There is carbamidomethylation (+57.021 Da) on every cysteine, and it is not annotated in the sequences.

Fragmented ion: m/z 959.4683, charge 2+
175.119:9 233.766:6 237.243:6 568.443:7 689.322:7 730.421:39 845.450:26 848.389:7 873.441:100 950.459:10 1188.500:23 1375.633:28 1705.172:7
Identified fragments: 175.12 y1, 730.42 y7, 845.45 y8, 1375.63 y14, 873.44 y17++, 1188.50 b12, 950.46 precursor-H2O++
Likeliest peptide: GDLTRPSGSSDDASQVLGR, 0.90
Modifications: none
Calculated mass: 1916.9188 Da
Bonds covered: 5 of 18
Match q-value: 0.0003
From protein: Transmembrane protein (TGGT1_220240, S7UH01)
Order taken from the database: G1-D2, L3-R5, P6-D11, A13-G18

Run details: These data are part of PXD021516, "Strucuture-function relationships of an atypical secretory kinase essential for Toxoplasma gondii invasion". The sample under study is from Toxoplasma gondii GT1. Toxoplasma gondii tachyzoites with the rhoptry kinase RON13 knocked down were compared with parental parasites. RON4 was immunoprecipitated and analysed by mass spectrometry to study the RON complex. The study aims to show how RON13 affects phosphorylation and invasion. The digesting enzyme was trypsin. Acquisition instrument: Q Exactive Plus.